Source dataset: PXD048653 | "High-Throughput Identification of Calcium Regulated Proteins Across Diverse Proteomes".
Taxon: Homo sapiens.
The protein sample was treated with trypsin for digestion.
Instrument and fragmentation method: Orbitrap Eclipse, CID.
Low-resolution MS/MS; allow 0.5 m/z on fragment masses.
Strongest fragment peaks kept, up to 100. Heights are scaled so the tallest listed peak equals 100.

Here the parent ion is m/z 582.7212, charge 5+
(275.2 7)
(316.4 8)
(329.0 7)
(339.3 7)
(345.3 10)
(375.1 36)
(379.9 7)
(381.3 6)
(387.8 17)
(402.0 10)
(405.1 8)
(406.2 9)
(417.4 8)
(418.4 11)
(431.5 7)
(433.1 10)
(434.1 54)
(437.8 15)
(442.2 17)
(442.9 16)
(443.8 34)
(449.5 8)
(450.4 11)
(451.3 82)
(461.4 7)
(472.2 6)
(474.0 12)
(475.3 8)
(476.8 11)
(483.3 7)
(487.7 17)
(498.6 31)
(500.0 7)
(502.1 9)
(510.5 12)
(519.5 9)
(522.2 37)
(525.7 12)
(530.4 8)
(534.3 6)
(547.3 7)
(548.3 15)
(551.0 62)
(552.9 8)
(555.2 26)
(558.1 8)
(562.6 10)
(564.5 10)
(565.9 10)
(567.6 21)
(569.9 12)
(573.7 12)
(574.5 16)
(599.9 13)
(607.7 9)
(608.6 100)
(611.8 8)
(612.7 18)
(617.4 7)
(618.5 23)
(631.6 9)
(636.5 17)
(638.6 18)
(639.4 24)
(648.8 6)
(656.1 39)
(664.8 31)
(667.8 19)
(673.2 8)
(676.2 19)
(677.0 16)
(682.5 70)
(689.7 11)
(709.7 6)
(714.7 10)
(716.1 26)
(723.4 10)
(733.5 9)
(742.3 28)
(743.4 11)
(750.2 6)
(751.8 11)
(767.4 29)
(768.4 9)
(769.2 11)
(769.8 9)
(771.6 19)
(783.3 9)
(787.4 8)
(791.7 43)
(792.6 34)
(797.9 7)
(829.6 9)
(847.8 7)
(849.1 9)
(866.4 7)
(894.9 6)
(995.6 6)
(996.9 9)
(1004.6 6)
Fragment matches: 451.3: y1, 551.0: y4++, 682.5: y12+++, 636.5: b3, 767.4: b4, 866.4: b5, 995.6: b6, 791.7: b11++, 608.6: y5++ or a3, 768.4: b4 isotope
Matches: {"[TMTpro]-MVTMVEIDQMVIDGC[Carbamidomethyl]K[TMTpro]K[TMTpro]": "very high, 99%"}
Formula: C107[13C]21H220N24[15N]6O36S4
Monoisotopic mass: 2908.5716 Da
Mass error: -0.7 ppm
Explained intensity: 26%
Bond coverage: 7 of 16
Taxon: Homo sapiens
Stretches of unproven order: M1-T3, I7-V11, I12-D13, G14-K16